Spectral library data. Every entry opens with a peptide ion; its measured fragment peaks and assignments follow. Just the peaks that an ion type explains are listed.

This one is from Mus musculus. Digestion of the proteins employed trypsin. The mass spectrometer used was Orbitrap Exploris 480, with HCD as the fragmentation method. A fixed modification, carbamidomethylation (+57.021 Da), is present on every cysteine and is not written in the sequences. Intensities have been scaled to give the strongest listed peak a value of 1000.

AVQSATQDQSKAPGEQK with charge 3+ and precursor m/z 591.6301
129.1021 → 230 "y1-H2O"
130.0858 → 76 "y1-NH3"
143.1177 → 1000 "a2"
147.1126 → 131 "y1"
159.0764 → 49 "internal SA"
171.1126 → 302 "b2"
188.1032 → 41 "internal QS-CO"
198.0868 → 61 "internal QS-H2O"
216.0978 → 93 "internal QS"
228.1341 → 51 "internal VQ"
230.1133 → 77 "internal TQ"
244.0931 → 55 "internal QD"
257.1609 → 92 "y2-H2O"
258.1432 → 136 "y2-NH3"
275.1711 → 127 "y2"
284.1227 → 63 "internal PGE"
299.1714 → 78 "b3"
345.1393 → 58 "internal TQD"
386.2033 → 55 "b4"
412.1828 → 94 "internal PGEQ"
461.2360 → 80 "y4"
540.2817 → 66 "b6-H2O"
541.2668 → 63 "b6-NH3"
544.2726 → 84 "y10^2"
558.2874 → 789 "b6"
599.2991 → 60 "b12-H2O^2"
599.7904 → 115 "b12-NH3^2"
608.3005 → 75 "b12^2"
629.3248 → 309 "y6"
658.8256 → 174 "y12^2"
694.3431 → 96 "y13^2"
728.8528 → 44 "y14-H2O^2"
729.3519 → 62 "y14-NH3^2"
737.8594 → 209 "y14^2"
757.4202 → 87 "y7"
792.8830 → 79 "y15-H2O^2"
793.3796 → 187 "y15-NH3^2"
801.8903 → 55 "y15^2"
844.4512 → 140 "y8"
955.4790 → 57 "y9-NH3"
972.5112 → 70 "y9"
1087.5349 → 148 "y10"
Confidence: secure, 99%

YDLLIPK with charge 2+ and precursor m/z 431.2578
129.1021 → 416 "y1-H2O"
130.0859 → 91 "y1-NH3"
136.0756 → 1000 "imm. Y"
147.1126 → 198 "y1"
226.1554 → 73 "y2-H2O"
244.1652 → 468 "y2"
251.1023 → 84 "a2"
279.0982 → 74 "b2"
342.2042 → 119 "internal DLL"
357.2531 → 58 "y3"
392.1825 → 52 "b3"
698.4412 → 44 "y6"
Confidence: secure, 98%

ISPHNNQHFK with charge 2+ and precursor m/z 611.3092
110.0710 → 702 "imm. H"
120.0808 → 185 "imm. F"
129.1021 → 465 "y1-H2O"
130.0860 → 158 "y1-NH3"
147.1127 → 212 "y1"
173.1282 → 195 "a2"
201.1231 → 103 "b2"
207.1234 → 112 "internal PH-CO"
235.1182 → 523 "internal PH"
294.1818 → 350 "y2"
431.2393 → 143 "y3"
454.2166 → 159 "y7-NH3^2"
462.7256 → 975 "y7^2"
464.7226 → 77 "b8^2"
494.2130 → 83 "internal HNNQ"
502.7389 → 138 "y8-NH3^2"
511.2511 → 1000 "y8^2"
546.2554 → 79 "y9-NH3^2"
554.7686 → 147 "y9^2"
673.3354 → 136 "y5"
728.3252 → 183 "internal PHNNQH"
770.3590 → 162 "y6-NH3"
787.3843 → 596 "y6"
924.4458 → 260 "y7"
1021.4885 → 244 "y8"
Confidence: secure, 99%

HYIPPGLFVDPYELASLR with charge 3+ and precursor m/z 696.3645
110.0711 → 423 "imm. H"
120.0806 → 1000 "imm. F"
136.0754 → 490 "imm. Y"
175.1187 → 452 "y1"
414.2138 → 166 "b3"
559.3551 → 147 "y5"
665.3376 → 222 "b6"
778.4234 → 343 "b7"
851.4637 → 138 "y7"
948.5125 → 503 "y8"
1063.5383 → 197 "y9"
Confidence: probable, 90%